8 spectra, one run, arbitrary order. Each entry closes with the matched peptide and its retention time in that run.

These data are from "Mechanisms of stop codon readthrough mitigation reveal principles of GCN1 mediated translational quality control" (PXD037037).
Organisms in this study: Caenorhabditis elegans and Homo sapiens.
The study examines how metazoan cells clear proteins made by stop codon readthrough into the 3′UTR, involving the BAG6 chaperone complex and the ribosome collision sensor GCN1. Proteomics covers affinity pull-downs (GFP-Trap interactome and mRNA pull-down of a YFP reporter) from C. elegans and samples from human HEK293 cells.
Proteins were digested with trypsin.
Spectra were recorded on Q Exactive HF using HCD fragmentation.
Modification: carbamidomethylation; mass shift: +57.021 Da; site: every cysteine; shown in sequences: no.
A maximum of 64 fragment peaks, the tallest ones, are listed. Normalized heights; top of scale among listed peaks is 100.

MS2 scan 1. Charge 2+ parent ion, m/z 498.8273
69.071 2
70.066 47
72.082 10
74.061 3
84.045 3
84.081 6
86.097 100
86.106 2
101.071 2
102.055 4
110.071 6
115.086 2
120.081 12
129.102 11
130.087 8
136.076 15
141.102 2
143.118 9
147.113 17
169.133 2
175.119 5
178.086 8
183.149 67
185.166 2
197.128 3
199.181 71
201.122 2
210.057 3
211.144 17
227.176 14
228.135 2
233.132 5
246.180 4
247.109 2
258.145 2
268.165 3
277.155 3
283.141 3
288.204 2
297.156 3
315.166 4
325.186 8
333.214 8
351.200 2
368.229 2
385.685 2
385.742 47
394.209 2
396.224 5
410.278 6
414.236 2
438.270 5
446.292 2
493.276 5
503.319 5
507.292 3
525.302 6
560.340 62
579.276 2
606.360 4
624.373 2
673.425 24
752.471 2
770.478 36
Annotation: y1 +K = 147.11, y2 +V = 246.18, y3 +S = 333.21, y5 +GI = 503.32, y6 +G = 560.34, y7 +I = 673.43, y8 +P = 770.48, y8^2 = 385.74, b2 +II = 227.18, y1-18 = 129.10, y1-17 = 130.09, y8-18 = 752.47, a2 = 199.18, internal IP-28 = 183.15, internal IS = 201.12, internal IP = 211.14, internal IGG = 228.14, internal GIS = 258.15, internal PIG = 268.17, internal GGIS = 315.17, internal PIGG = 325.19, internal PIGGI = 438.27, internal PIGGIS = 525.30, P immonium = 70.07, V immonium = 72.08, K-17 immonium = 84.08, L/I immonium = 86.10
Ranking:
- IIPIGGISVK 0.98
Recorded at 109.1 min

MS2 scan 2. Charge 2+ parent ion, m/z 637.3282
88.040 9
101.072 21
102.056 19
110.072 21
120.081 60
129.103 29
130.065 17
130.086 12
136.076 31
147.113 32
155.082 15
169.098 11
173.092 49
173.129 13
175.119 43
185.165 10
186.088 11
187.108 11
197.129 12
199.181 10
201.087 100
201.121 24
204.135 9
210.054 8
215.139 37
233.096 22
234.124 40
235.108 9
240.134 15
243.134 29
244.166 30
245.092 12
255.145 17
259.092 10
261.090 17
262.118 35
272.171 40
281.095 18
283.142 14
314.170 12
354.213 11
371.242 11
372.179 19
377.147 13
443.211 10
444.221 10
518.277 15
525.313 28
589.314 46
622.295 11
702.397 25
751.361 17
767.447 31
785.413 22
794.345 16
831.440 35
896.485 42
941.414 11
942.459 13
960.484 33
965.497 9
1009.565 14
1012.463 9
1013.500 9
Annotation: y1 +R = 175.12, y2 +P = 272.17, y3 +V = 371.24, y4 +M(+15.99) = 518.28, y5 +A = 589.31, y6 +I = 702.40, y7 +E = 831.44, y8 +E = 960.48, b2 +AE = 201.09, b3 +I = 314.17, b4 +E = 443.21, y2-17 = 255.15, y3-17 = 354.21, y5-64 = 525.31, y8-64 = 896.49, y9-64 = 1009.57, a2 = 173.09, internal EIE = 372.18, E immonium = 102.06
Ranking:
- AEIEEIAM(+15.99)VPR 0.99
Recorded at 91.3 min

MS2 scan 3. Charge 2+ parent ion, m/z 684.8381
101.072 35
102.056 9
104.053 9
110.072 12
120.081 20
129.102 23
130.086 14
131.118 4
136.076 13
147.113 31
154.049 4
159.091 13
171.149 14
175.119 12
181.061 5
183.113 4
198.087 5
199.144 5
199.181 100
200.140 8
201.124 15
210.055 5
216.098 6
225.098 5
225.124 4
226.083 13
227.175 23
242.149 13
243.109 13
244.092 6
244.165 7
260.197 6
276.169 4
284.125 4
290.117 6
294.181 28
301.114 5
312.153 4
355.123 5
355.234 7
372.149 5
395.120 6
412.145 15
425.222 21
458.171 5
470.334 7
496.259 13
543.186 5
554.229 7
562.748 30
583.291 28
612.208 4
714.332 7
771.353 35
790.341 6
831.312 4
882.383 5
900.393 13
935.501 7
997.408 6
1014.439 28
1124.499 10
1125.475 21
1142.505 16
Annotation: y1 +K = 147.11, y2 +F = 294.18, y3 +M = 425.22, y4 +A = 496.26, y5 +S = 583.29, y6 +M = 714.33, y7 +G = 771.35, y8 +E = 900.39, y9 +N = 1014.44, y10 +Q = 1142.51, b2 +II = 227.18, b3 +Q = 355.23, y1-18 = 129.10, y1-17 = 130.09, y2-18 = 276.17, y8-18 = 882.38, y9-17 = 997.41, y10-17 = 1125.48, y10-18^2 = 562.75, a2 = 199.18, internal NE-28 = 216.10, internal NE-18 = 226.08, internal IQ = 242.15, internal QN = 243.11, internal NE = 244.09, internal MSA = 290.12, internal NEG = 301.11, internal QNE = 372.15, Q immonium = 101.07, E immonium = 102.06, M immonium = 104.05, F immonium = 120.08
Ranking:
- IIQNEGMSAMFK 0.99
Recorded at 96.8 min

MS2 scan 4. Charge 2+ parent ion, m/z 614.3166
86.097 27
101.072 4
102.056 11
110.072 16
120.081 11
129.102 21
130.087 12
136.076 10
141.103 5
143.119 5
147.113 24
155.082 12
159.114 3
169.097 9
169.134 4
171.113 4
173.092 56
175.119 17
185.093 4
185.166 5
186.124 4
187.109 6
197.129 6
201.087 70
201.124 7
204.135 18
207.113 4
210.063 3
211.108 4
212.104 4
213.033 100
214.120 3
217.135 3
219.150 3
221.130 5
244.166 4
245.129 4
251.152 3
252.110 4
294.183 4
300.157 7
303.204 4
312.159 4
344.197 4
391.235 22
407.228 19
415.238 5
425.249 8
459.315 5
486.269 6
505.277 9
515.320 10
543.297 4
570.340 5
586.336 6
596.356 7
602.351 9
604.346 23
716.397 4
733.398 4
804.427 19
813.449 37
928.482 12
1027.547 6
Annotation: y1 +K = 147.11, y5 = 515.32, y6 +S = 602.35, y7 +N = 716.40, y8 +P = 813.45, y8^2 = 407.23, y9 +D = 928.48, y10 +V = 1027.55, b2 +AE = 201.09, b3 +V = 300.16, y1-18 = 129.10, y1-17 = 130.09, y10-18^2 = 505.28, a2 = 173.09, L/I immonium = 86.10, E immonium = 102.06
Ranking:
- AEVDPNSPTGLK 0.95
- AEVDPNSPTLGK 0.05
The order of two neighbouring residues is in doubt.
Recorded at 48.5 min

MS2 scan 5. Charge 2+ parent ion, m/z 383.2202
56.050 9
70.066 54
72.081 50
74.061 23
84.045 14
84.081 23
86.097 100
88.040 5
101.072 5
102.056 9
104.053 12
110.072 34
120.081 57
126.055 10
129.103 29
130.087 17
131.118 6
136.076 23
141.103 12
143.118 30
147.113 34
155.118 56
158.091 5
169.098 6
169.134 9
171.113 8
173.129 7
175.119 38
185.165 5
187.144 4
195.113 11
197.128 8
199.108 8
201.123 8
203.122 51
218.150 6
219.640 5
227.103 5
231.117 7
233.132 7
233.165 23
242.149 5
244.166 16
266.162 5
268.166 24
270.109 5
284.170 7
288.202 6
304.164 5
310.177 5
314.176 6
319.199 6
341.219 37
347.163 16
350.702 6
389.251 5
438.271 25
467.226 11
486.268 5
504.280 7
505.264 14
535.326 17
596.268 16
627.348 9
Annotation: y1 +K = 147.11, y2 +P = 244.17, y3 +P = 341.22, y4 +P = 438.27, y4^2 = 219.64, y5 +P = 535.33, y5^2 = 268.17, b2 +VM = 231.12, y1-18 = 129.10, y1-17 = 130.09, a2 = 203.12, P immonium = 70.07, V immonium = 72.08, K-17 immonium = 84.08, M immonium = 104.05
Ranking:
- VMPPPPK 0.98
Recorded at 29.3 min

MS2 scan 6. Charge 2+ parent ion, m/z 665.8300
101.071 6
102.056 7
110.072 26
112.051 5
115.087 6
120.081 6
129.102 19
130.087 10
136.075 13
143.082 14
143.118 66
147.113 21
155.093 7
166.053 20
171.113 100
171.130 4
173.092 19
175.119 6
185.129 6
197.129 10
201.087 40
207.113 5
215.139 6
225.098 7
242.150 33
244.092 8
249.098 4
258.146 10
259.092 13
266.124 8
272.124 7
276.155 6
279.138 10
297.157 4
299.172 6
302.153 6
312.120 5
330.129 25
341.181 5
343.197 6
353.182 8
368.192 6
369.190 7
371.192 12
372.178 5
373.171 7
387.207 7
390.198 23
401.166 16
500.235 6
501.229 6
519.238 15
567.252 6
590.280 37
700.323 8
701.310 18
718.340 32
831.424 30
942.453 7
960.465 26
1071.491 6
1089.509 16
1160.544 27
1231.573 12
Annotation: y1 +K = 147.11, y2 +E = 276.16, y3 +N = 390.20, y4 +E = 519.24, y5 +A = 590.28, y6 +Q = 718.34, y7 +I = 831.42, y8 +E = 960.47, y9 +E = 1089.51, y10 +A = 1160.54, y11 +A = 1231.57, b2 +VA = 171.11, b3 +A = 242.15, b4 +E = 371.19, b5 +E = 500.24, y1-18 = 129.10, y1-17 = 130.09, y2-18 = 258.15, y3-17 = 373.17, y4-18 = 501.23, y6-18 = 700.32, y6-17 = 701.31, y8-18 = 942.45, y9-18 = 1071.49, b4-18 = 353.18, a2 = 143.12, a4 = 343.20, internal AA-28 = 115.09, internal AA = 143.08, internal AE-28 = 173.09, internal AE = 201.09, internal EN = 244.09, internal EE = 259.09, internal AAE = 272.12, internal AEE-18 = 312.12, internal AEE = 330.13, internal EEI = 372.18, internal AAEE = 401.17, Q immonium = 101.07, E immonium = 102.06
Ranking:
- VAAEEIQAENEK 0.99
Recorded at 37.4 min

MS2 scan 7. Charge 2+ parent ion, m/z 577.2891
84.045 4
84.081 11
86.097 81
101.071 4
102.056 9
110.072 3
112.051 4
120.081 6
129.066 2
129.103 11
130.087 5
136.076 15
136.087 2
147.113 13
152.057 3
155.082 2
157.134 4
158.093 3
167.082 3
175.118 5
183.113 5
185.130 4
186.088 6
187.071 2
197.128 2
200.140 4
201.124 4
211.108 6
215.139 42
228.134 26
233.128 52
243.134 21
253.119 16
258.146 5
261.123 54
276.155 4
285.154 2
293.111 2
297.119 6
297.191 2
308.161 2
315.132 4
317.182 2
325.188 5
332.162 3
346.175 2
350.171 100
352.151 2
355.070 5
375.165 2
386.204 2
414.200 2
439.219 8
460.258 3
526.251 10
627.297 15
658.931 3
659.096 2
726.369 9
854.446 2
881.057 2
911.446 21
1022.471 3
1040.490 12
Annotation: y1 +K = 147.11, y2 +E = 276.16, y3 +Y = 439.22, y4 +S = 526.25, y5 +T = 627.30, y6 +V = 726.37, y8 +GQ = 911.45, y9 +E = 1040.49, b2 +IE = 243.13, y1-18 = 129.10, y1-17 = 130.09, y2-18 = 258.15, y9-18 = 1022.47, a2 = 215.14, internal GQV = 285.15, internal EGQ-18 = 297.12, internal EGQ = 315.13, internal TSY = 352.15, internal GQVT = 386.20, internal EGQV = 414.20, E-18 immonium = 84.05, K-17 immonium = 84.08, L/I immonium = 86.10, Q immonium = 101.07, E immonium = 102.06, Y immonium = 136.08
Ranking:
- IEGQVTSYEK 0.99
Recorded at 38.2 min

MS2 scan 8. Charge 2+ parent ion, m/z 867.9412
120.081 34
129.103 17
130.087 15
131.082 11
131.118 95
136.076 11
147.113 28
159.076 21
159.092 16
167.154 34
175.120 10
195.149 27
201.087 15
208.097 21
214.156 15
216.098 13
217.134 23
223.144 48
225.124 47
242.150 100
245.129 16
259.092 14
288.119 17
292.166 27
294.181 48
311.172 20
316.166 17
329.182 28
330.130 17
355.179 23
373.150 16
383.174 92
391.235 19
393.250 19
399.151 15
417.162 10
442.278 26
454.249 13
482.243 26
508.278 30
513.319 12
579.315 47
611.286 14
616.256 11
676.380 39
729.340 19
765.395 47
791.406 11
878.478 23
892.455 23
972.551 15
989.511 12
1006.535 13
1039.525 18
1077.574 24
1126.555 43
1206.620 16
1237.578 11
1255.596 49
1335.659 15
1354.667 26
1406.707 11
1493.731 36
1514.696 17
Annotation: y1 +K = 147.11, y2 +F = 294.18, y3 +V = 393.25, y4 +D = 508.28, y5 +A = 579.32, y6 +W = 765.40, y7 +L = 878.48, y8 +Q = 1006.54, y9 +A = 1077.57, y10 +E = 1206.62, y11 +E = 1335.66, y12 +A = 1406.71, y13 +S = 1493.73, b2 +LQ = 242.15, b3 +S = 329.18, b7 = 729.34, y1-18 = 129.10, y1-17 = 130.09, y8-17 = 989.51, b2-17 = 225.12, b3-18 = 311.17, a2 = 214.16, internal SA-28 = 131.08, internal SA = 159.08, internal AE = 201.09, internal QS = 216.10, internal EE = 259.09, internal SAE = 288.12, internal AEE = 330.13, internal WAD = 373.15, internal SAEE = 417.16, F immonium = 120.08, W immonium = 159.09
Ranking:
- LQSAEEAQLWADVFK 0.99
Recorded at 142.1 min